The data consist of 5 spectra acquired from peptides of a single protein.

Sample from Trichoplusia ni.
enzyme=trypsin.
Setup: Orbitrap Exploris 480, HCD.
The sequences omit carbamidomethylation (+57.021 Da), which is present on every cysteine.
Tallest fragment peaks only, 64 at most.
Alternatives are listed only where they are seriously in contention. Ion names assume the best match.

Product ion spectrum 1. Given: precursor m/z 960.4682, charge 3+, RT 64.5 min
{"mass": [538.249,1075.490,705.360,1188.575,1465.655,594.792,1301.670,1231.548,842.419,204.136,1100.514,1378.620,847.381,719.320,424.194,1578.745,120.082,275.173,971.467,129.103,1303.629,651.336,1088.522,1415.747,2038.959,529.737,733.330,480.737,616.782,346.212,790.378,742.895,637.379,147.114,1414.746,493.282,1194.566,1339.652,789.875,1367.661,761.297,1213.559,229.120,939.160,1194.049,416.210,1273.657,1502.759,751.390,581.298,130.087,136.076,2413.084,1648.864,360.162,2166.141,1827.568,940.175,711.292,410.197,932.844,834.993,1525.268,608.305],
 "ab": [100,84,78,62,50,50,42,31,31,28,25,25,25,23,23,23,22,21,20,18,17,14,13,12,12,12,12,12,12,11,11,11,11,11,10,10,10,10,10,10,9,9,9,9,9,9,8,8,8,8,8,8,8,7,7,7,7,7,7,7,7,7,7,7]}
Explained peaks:
m/z 147.114: y1
m/z 204.136: y2
m/z 275.173: y3
m/z 346.212: y4
m/z 493.282: y5
m/z 608.305: y6
m/z 705.360: y7
m/z 842.419: y8
m/z 971.467: y9
m/z 1100.514: y10
m/z 1231.548: y11
m/z 1378.620: y12
m/z 1465.655: y13
m/z 733.330: y13²⁺
m/z 1578.745: y14
m/z 789.875: y14²⁺
m/z 416.210: b3
m/z 719.320: b6
m/z 360.162: b6²⁺
m/z 847.381: b7
m/z 424.194: b7²⁺
m/z 480.737: b8²⁺
m/z 1075.490: b9
m/z 538.249: b9²⁺
m/z 1188.575: b10
m/z 594.792: b10²⁺
m/z 1301.670: b11
m/z 651.336: b11²⁺
m/z 1414.746: b12
m/z 751.390: b13²⁺
m/z 1648.864: b14
m/z 1194.049: b20²⁺
m/z 129.103: y1-H2O
m/z 130.087: y1-NH3
m/z 529.737: b9-NH3²⁺
m/z 229.120: internal LD
m/z 120.082: immonium F
m/z 790.378: y14²⁺+i
m/z 1415.747: b12+i
Top candidate: CRVSSEQLDLLLSFMEEHPDFAAGK
Match confidence: 0.90

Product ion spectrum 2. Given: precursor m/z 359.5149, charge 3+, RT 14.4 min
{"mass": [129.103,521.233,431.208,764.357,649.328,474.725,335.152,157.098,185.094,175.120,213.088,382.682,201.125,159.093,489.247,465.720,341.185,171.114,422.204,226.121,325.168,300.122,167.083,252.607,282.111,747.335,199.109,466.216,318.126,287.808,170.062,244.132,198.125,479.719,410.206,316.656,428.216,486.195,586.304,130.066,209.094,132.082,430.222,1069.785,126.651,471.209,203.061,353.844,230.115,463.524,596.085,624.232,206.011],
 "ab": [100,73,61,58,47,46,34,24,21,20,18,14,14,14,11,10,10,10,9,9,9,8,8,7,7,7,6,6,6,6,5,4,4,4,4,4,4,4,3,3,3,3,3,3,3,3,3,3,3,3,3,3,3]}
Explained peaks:
m/z 175.120: y1
m/z 335.152: y2
m/z 521.233: y3
m/z 649.328: y4
m/z 325.168: y4²⁺
m/z 764.357: y5
m/z 382.682: y5²⁺
m/z 431.208: y6²⁺
m/z 287.808: y6³⁺
m/z 474.725: y7²⁺
m/z 157.098: b3²⁺
m/z 428.216: b4
m/z 318.126: y2-NH3
m/z 252.607: y3-NH3²⁺
m/z 316.656: y4-NH3²⁺
m/z 747.335: y5-NH3
m/z 422.204: y6-H2O²⁺
m/z 465.720: y7-H2O²⁺
m/z 466.216: y7-NH3²⁺
m/z 198.125: b2-H2O
m/z 199.109: b2-NH3
m/z 410.206: b4-H2O
m/z 353.844: prec-NH3³⁺
m/z 167.083: internal SP-H2O
m/z 185.094: internal SP
m/z 213.088: internal PD
m/z 244.132: internal DK
m/z 282.111: internal SPD-H2O
m/z 300.122: internal SPD
m/z 341.185: internal PDK
m/z 159.093: immonium W
Top candidate: KSPDKWCR
Match confidence: 0.99

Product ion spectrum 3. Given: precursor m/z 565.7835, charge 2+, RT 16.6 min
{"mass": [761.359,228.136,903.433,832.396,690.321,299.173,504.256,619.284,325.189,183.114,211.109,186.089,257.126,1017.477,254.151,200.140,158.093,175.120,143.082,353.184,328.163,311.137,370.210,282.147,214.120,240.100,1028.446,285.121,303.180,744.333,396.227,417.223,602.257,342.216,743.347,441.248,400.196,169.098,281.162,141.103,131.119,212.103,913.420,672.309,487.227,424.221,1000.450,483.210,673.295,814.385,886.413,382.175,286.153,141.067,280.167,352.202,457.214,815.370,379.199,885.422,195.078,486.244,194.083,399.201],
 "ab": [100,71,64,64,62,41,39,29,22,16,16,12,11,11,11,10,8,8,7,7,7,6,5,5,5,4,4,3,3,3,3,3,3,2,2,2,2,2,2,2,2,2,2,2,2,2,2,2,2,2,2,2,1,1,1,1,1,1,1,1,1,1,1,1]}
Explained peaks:
m/z 175.120: y1
m/z 303.180: y3
m/z 417.223: y4
m/z 504.256: y5
m/z 619.284: y6
m/z 690.321: y7
m/z 761.359: y8
m/z 832.396: y9
m/z 903.433: y10
m/z 1017.477: y11
m/z 228.136: b2
m/z 299.173: b3
m/z 370.210: b4
m/z 441.248: b5
m/z 158.093: y1-NH3
m/z 286.153: y3-NH3
m/z 400.196: y4-NH3
m/z 486.244: y5-H2O
m/z 487.227: y5-NH3
m/z 602.257: y6-NH3
m/z 672.309: y7-H2O
m/z 673.295: y7-NH3
m/z 743.347: y8-H2O
m/z 744.333: y8-NH3
m/z 814.385: y9-H2O
m/z 815.370: y9-NH3
m/z 886.413: y10-NH3
m/z 1000.450: y11-NH3
m/z 211.109: b2-NH3
m/z 281.162: b3-H2O
m/z 282.147: b3-NH3
m/z 352.202: b4-H2O
m/z 353.184: b4-NH3
m/z 424.221: b5-NH3
m/z 200.140: a2
m/z 342.216: a4
m/z 143.082: internal AA
m/z 186.089: internal NA
m/z 214.120: internal AAA
m/z 257.126: internal NAA
m/z 328.163: internal NAAA
Top candidate: LNAAAADSNGAR
Match confidence: 0.99

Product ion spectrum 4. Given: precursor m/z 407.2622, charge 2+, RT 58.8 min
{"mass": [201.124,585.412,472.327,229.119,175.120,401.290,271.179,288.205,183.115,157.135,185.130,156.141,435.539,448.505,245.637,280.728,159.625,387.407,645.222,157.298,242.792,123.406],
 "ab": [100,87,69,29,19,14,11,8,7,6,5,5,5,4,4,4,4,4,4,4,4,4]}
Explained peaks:
m/z 175.120: y1
m/z 288.205: y2
m/z 401.290: y3
m/z 472.327: y4
m/z 585.412: y5
m/z 229.119: b2
m/z 271.179: y2-NH3
m/z 201.124: a2
m/z 157.135: internal LA-CO
m/z 185.130: internal LA
Top candidate: DLLALLR
Match confidence: 0.95

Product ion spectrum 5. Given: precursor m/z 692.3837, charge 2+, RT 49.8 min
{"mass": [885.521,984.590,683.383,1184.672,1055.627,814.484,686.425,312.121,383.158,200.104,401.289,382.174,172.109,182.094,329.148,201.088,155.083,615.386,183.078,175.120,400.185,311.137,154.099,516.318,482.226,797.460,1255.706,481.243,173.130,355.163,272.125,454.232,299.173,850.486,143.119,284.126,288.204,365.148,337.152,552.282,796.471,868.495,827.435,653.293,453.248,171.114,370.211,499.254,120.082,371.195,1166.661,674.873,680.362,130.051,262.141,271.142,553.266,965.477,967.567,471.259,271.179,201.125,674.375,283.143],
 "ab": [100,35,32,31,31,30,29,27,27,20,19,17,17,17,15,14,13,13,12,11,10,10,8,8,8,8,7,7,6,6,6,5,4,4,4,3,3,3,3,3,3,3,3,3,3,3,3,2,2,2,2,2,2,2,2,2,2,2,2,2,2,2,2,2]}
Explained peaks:
m/z 175.120: y1
m/z 288.204: y2
m/z 401.289: y3
m/z 516.318: y4
m/z 615.386: y5
m/z 686.425: y6
m/z 814.484: y7
m/z 885.521: y8
m/z 984.590: y9
m/z 1055.627: y10
m/z 1184.672: y11
m/z 1255.706: y12
m/z 200.104: b2
m/z 329.148: b3
m/z 400.185: b4
m/z 499.254: b5
m/z 271.179: y2-NH3
m/z 796.471: y7-H2O
m/z 797.460: y7-NH3
m/z 868.495: y8-NH3
m/z 967.567: y9-NH3
m/z 1166.661: y11-H2O
m/z 182.094: b2-H2O
m/z 183.078: b2-NH3
m/z 311.137: b3-H2O
m/z 312.121: b3-NH3
m/z 382.174: b4-H2O
m/z 383.158: b4-NH3
m/z 481.243: b5-H2O
m/z 482.226: b5-NH3
m/z 552.282: b6-H2O
m/z 553.266: b6-NH3
m/z 965.477: b10-H2O
m/z 172.109: a2
m/z 471.259: a5
m/z 683.383: prec-H2O²⁺
m/z 143.119: internal AV-CO
m/z 171.114: internal AV
m/z 201.088: internal AE
m/z 271.142: internal AQA
m/z 272.125: internal AEA
m/z 299.173: internal VAQ
m/z 370.211: internal AVAQ
m/z 371.195: internal AEAV
Top candidate: QAEAVAQAVDLLR
Match confidence: 0.99

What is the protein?
Regulatory protein zeste (LOC113498421, A0A7E5W0Y7).

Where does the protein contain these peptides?
CRVSSEQLDLLLSFMEEHPDFAAGK (8-32), LNAAAADSNGAR (52-63), KSPDKWCR (64-71), QAEAVAQAVDLLR (166-178), DLLALLR (179-185).

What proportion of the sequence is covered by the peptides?
A total of 65 of 213 residues (31%).